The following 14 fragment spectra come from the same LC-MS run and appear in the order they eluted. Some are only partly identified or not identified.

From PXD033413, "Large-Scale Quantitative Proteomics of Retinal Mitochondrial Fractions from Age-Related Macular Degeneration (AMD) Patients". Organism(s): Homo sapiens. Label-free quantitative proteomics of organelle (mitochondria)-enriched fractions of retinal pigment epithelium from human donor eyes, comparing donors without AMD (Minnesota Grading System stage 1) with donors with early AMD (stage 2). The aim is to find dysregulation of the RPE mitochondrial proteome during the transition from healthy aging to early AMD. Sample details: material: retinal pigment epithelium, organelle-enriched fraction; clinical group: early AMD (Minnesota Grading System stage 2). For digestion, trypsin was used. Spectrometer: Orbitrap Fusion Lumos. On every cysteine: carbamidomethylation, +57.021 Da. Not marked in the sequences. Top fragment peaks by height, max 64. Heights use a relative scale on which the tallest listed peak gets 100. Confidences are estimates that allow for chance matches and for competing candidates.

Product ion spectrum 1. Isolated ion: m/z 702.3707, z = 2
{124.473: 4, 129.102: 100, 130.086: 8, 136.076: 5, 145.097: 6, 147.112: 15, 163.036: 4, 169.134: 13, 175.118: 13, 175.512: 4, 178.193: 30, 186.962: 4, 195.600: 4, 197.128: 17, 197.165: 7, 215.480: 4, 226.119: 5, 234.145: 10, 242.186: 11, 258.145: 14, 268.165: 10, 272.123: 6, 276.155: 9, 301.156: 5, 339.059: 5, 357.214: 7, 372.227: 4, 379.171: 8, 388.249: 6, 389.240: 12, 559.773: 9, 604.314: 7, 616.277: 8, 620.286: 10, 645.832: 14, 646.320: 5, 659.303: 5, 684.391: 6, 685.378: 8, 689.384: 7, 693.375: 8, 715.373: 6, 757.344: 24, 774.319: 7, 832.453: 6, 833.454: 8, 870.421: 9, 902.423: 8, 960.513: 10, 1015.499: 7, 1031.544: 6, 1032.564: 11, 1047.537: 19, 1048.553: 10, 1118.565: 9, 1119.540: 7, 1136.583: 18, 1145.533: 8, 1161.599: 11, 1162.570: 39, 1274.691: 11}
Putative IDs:
1) LKDSGDVSNVIEK - secure
Modifications: none
Matched intensity: 45%
Backbone bonds with an ion: 8 of 12
Protein's organism: Homo sapiens
Precursor neutral mass: 1402.727 Da
Peak annotations:
  129.102 y1-H2O
  1162.570 y11
  1047.537 y10
  147.112 y1
  645.832 y12^2+
  258.145 y2-H2O
  389.240 y3
  242.186 b2
  960.513 y9
  276.155 y2
  130.086 y1-NH3
  693.375 p-H2O^2+
  1145.533 y11-NH3
  357.214 b3
  689.384 y6
  1015.499 b10
  272.123 int GDV
  715.373 b7

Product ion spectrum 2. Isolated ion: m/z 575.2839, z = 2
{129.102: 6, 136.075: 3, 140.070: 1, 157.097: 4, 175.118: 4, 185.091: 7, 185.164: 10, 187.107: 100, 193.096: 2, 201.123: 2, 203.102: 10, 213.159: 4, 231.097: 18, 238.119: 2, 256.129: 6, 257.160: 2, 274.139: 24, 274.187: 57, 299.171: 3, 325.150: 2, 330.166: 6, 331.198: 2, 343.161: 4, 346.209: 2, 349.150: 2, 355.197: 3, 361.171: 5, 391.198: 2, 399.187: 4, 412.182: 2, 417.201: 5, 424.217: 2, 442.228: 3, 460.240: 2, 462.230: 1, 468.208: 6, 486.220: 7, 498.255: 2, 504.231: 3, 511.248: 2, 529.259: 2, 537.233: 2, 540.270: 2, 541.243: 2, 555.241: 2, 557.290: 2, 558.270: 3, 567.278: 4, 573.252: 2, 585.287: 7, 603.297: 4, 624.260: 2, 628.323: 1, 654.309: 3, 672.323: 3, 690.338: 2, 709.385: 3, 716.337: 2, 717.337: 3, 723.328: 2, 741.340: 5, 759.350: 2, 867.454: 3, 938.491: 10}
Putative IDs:
1) TEVSSVSSVSPA - secure
Modifications: none
Matched intensity: 56%
Backbone bonds with an ion: 8 of 11
Precursor neutral mass: 1148.553 Da
Peak annotations:
  187.107 y2
  274.139 y3
  231.097 b2
  203.102 a2
  486.220 b5-H2O
  585.287 b6-H2O
  185.091 int SP
  256.129 y3-H2O
  330.166 b3
  361.171 int SSVS
  417.201 b4
  157.097 int SP-CO
  399.187 b4-H2O
  603.297 b6
  504.231 b5
  355.197 y4-H2O
  672.323 b7-H2O
  442.228 y5-H2O
  759.350 b8-H2O
  529.259 y6-H2O
  460.240 y5
  628.323 y7-H2O

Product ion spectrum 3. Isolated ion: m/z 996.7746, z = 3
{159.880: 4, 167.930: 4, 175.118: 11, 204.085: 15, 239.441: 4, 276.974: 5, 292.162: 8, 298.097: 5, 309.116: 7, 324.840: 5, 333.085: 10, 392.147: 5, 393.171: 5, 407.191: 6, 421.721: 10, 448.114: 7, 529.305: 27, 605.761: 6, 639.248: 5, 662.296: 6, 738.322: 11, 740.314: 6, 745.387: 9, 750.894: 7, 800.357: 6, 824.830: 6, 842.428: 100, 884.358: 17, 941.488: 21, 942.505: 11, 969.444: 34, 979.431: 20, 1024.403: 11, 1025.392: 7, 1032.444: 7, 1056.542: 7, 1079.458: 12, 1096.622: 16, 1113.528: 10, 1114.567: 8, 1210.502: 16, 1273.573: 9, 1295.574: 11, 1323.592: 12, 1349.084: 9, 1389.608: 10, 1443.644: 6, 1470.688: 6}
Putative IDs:
1) HCTKEDYQTWHLLNQGEPCVMGER - outside chance
Precursor neutral mass: 2987.302 Da
Peak annotations:
  969.444 b15-NH3^2+
  1295.574 y21^2+
  175.118 y1
  1389.608 y12
  800.357 b12^2+
  639.248 b5-NH3
  298.097 b2

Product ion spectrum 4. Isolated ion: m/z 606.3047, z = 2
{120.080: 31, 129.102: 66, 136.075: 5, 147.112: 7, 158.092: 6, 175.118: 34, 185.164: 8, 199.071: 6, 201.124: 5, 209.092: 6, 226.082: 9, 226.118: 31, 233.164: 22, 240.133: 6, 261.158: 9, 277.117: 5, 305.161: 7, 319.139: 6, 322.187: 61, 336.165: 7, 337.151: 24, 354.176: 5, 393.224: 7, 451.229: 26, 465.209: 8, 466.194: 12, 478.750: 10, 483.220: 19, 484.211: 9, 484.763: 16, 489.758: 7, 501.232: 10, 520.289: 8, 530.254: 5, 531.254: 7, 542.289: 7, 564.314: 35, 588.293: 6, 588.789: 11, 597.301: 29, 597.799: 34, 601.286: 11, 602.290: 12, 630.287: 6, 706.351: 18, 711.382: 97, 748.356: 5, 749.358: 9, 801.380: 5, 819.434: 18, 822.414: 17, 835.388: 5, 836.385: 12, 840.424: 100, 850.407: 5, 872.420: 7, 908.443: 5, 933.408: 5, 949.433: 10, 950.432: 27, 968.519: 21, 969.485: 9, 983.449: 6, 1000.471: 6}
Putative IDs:
1) ENKEFLEFR - secure
Modifications: none
Matched intensity: 58%
Backbone bonds with an ion: 7 of 8
Protein's organism: Homo sapiens
Precursor neutral mass: 1210.595 Da
Peak annotations:
  840.424 y6
  711.382 y5
  322.187 y2
  564.314 y4
  597.799 p-NH3^2+
  175.118 y1
  120.080 imm F
  597.301 p-H2O^2+
  451.229 y3
  233.164 int FL-CO
  968.519 y7
  483.220 b4-H2O
  822.414 y6-H2O
  484.763 y7^2+
  501.232 b4
  226.082 b2-H2O
  261.158 int FL
  305.161 y2-NH3
  872.420 b7-H2O
  158.092 y1-NH3
  630.287 b5-H2O
  354.176 b3-H2O
  277.117 int EF

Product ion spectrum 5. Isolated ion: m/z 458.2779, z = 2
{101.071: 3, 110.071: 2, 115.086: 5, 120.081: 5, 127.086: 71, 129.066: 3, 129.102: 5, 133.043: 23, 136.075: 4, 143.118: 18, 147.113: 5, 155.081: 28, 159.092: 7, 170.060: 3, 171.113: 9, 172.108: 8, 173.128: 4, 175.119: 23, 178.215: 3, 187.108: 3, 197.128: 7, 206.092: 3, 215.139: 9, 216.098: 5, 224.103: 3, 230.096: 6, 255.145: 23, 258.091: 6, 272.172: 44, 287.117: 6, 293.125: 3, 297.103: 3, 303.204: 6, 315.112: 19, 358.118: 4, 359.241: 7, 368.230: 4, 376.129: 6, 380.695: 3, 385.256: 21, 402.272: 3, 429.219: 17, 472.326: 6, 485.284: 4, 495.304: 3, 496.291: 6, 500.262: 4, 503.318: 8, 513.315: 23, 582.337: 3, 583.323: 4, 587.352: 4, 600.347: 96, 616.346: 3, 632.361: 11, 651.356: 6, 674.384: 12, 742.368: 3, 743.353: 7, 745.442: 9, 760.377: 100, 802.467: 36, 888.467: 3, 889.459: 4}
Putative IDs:
1) IGLETVGVK - probable
Modifications: none
Matched intensity: 14%
Backbone bonds with an ion: 7 of 8
Protein's organism: Homo sapiens
Precursor neutral mass: 914.541 Da
Peak annotations:
  802.467 y8
  143.118 a2
  632.361 y6
  171.113 b2
  745.442 y7
  503.318 y5
  303.204 y3
  147.113 y1
  129.102 y1-H2O
  402.272 y4
Looks chimeric with: ELSDIALR (2+, m/z 458.76): y1 175.119, y3 359.241, y4 472.326, y5 587.352, y6 674.384

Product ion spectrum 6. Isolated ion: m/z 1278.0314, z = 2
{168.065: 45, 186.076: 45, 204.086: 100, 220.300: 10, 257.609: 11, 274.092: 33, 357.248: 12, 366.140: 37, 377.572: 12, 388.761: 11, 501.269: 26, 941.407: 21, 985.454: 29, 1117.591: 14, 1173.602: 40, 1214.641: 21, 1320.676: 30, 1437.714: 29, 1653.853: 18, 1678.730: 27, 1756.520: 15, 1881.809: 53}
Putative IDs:
1) EEDATAGQSSPMPQMGSERMEMR - uncertain
Precursor neutral mass: 2554.048 Da
Peak annotations:
  1881.809 y16
  941.407 y16^2+

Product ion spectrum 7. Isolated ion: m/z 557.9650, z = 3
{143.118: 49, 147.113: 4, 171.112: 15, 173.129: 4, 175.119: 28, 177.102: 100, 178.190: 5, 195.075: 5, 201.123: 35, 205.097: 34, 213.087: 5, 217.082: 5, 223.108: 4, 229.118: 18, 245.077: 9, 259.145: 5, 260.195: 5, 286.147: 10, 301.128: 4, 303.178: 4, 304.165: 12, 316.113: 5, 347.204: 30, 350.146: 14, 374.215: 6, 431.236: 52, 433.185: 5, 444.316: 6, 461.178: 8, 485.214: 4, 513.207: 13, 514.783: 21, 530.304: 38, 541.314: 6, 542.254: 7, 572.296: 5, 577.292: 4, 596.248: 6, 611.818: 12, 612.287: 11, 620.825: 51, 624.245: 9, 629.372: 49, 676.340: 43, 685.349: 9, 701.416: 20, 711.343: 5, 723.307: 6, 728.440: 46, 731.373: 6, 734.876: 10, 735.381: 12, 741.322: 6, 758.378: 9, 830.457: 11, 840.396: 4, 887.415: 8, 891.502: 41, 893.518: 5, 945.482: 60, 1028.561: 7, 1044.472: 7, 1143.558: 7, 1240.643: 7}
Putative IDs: not identified
Precursor neutral mass: 1670.873 Da
Part of the spectrum fits: GFVEPDHYVVVGAQR (3+, m/z 558.28): y1 175.119, b2 205.097, y2 303.178, b3 304.165, y3 374.215, y4 431.236, y5 530.304, y6 629.372, y7 728.440, y8 891.502, y9 1028.561, b9 1044.472, y11 1240.643

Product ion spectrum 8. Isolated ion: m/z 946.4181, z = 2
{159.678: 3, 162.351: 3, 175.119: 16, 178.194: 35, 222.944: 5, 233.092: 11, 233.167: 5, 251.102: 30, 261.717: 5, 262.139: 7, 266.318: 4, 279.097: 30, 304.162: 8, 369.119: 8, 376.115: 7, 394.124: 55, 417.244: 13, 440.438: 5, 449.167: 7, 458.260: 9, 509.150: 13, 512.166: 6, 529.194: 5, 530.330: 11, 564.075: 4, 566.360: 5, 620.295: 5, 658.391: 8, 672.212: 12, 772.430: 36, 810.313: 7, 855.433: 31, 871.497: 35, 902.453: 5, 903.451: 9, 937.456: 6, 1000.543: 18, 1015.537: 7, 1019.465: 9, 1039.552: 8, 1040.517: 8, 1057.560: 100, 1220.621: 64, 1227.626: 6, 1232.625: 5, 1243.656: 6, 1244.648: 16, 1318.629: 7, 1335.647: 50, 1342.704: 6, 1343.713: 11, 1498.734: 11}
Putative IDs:
1) YDDYDYGEVNQLLER - secure
Modifications: none
Matched intensity: 67%
Backbone bonds with an ion: 13 of 14
Precursor neutral mass: 1890.822 Da
Peak annotations:
  1057.560 y9
  1220.621 y10
  394.124 b3
  1335.647 y11
  772.430 y6
  871.497 y7
  279.097 b2
  251.102 a2
  1000.543 y8
  175.119 y1
  417.244 y3
  509.150 int DDYD
  672.212 b5
  1498.734 y12
  530.330 y4
  658.391 y5
  1039.552 y9-H2O
  304.162 y2
  1318.629 y11-NH3
  376.115 b3-H2O
Looks chimeric with: FGEDVVEVIKDSNPVDK (2+, m/z 945.48): y2 262.139, b4 449.167, y4 458.260, y8 902.453, y9 1015.537, y11 1243.656

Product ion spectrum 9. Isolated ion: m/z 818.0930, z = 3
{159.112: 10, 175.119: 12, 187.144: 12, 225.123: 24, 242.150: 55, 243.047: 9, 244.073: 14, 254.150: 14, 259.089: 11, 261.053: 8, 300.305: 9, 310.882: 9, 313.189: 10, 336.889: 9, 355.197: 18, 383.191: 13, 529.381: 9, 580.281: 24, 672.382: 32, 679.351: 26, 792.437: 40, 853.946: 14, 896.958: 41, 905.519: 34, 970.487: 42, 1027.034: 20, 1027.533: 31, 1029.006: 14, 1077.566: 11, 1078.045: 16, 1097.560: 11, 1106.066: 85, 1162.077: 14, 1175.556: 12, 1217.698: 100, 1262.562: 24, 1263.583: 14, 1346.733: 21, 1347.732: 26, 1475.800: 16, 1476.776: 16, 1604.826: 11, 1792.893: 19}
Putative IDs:
1) LQGTLFSTEEEPSKLLVQNYR - secure
Modifications: none
Matched intensity: 70%
Backbone bonds with an ion: 14 of 20
Protein's organism: Homo sapiens
Precursor neutral mass: 2451.257 Da
Peak annotations:
  1217.698 y10
  1106.066 y19^2+
  242.150 b2
  970.487 y16^2+
  896.958 y15^2+
  792.437 y6
  905.519 y7
  1027.533 y17^2+ iso1
  679.351 y5
  1347.732 y11 iso1
  225.123 b2-NH3
  580.281 y4
  1346.733 y11
  1027.034 y17^2+
  1792.893 y15
  1475.800 y12
  383.191 b4-NH3
  175.119 y1
  1097.560 y19-NH3^2+
  1077.566 y18^2+
  1604.826 y13
  313.189 int PSK

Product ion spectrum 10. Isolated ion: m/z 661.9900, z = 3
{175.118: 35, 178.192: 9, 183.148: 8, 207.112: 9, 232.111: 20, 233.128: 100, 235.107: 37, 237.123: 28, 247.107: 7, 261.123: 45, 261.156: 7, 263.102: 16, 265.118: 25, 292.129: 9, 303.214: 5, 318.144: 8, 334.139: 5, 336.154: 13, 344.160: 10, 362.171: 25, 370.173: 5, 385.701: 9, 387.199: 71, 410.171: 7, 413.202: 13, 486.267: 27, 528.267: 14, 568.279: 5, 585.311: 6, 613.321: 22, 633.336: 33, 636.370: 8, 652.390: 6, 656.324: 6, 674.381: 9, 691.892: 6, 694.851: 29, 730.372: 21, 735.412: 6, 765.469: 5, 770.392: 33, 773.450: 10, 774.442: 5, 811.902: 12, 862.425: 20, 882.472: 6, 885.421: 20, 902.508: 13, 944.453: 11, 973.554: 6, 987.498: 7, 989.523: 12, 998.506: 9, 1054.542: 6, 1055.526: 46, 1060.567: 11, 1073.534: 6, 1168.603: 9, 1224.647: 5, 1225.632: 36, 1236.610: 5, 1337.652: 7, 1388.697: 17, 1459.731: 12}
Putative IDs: no peptide assigned
Precursor neutral mass: 1982.948 Da
Part of the spectrum fits: DFASEVSNVLNK (2+, m/z 661.83): y2 261.156, b2 263.102, b3 334.139, y6 674.381, y7 773.450, y9 989.523, y10 1060.567

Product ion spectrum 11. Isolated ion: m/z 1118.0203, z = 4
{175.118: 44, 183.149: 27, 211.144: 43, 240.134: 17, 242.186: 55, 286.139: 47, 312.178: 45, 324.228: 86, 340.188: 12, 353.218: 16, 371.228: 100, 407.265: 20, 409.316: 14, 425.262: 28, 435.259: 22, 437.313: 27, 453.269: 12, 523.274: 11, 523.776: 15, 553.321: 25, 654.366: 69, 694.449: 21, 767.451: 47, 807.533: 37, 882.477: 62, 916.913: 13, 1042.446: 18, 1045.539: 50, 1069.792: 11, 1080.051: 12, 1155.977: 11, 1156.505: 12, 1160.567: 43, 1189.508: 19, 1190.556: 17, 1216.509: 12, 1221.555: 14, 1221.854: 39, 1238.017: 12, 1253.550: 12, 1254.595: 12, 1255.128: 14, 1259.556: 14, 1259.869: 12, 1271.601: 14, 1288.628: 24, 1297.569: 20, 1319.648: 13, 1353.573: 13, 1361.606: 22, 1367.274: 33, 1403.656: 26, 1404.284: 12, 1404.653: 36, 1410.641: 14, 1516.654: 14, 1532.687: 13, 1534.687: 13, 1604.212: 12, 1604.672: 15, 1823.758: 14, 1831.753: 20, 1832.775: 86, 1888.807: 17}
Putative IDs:
1) IKEPLLLPEDDTRDNVFYYGEEGGGEEDQDYDITQLHR - secure
Modifications: none
Matched intensity: 60%
Backbone bonds with an ion: 18 of 37
Protein's organism: Homo sapiens
Precursor neutral mass: 4468.052 Da
Peak annotations:
  371.228 b3
  324.228 int PLL
  654.366 y5
  882.477 y7
  242.186 b2
  1045.539 y8
  767.451 y6
  312.178 y2
  175.118 y1
  211.144 int PL
  1160.567 y9
  807.533 b7
  1404.653 y11 iso1
  425.262 y3
  437.313 int PLLL
  183.149 int PL-CO
  1403.656 y11
  553.321 y4
  1288.628 y10
  694.449 b6
  353.218 b3-H2O
  1271.601 y10-NH3
  1532.687 y12
  916.913 y16^2+
  1080.051 b18^2+
  453.269 int EPLL
  340.188 int EPL
  1155.977 y20^2+
  523.274 y8^2+

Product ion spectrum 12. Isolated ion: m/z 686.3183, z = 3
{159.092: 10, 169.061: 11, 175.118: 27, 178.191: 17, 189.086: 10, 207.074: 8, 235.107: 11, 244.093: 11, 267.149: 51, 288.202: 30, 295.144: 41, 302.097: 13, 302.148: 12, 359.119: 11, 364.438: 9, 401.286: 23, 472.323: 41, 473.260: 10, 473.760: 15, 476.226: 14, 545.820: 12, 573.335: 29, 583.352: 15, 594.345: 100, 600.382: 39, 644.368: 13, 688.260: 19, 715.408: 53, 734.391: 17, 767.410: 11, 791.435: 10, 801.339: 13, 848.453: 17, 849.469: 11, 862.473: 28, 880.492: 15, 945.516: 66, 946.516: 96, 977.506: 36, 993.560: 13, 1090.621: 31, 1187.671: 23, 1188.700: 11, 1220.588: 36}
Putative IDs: unidentified
Precursor neutral mass: 2055.933 Da

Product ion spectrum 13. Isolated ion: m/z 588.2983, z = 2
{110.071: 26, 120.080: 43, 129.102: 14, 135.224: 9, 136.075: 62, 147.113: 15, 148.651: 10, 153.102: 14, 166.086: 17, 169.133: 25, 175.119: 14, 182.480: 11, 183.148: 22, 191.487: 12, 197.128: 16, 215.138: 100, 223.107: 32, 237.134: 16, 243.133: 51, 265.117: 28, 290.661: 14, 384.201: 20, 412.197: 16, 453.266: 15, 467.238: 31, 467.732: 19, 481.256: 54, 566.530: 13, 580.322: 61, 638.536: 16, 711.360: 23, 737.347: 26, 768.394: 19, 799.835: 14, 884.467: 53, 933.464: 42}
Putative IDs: none found
Precursor neutral mass: 1174.582 Da

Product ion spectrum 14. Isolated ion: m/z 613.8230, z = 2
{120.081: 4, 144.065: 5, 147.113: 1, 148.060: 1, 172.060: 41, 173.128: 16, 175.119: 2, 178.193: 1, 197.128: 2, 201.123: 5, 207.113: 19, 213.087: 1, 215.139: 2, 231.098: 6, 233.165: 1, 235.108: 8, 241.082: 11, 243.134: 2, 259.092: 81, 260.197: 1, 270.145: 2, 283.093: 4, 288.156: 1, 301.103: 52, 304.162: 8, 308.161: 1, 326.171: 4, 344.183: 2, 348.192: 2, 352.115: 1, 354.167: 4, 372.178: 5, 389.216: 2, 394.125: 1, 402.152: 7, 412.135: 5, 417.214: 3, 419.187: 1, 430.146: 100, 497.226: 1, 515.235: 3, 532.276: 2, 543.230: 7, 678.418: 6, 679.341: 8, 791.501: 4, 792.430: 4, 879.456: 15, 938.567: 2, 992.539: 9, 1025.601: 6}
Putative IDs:
1) SFLSLFLDER - secure
Modifications: none
Matched intensity: 17%
Backbone bonds with an ion: 8 of 9
Protein's organism: Homo sapiens
Precursor neutral mass: 1225.631 Da
Peak annotations:
  207.113 a2
  879.456 y7
  992.539 y8
  235.108 b2
  679.341 y5
  304.162 y2
  792.430 y6
  120.081 imm F
  417.214 b4-H2O
  532.276 y4
  348.192 b3
  175.119 y1
  419.187 y3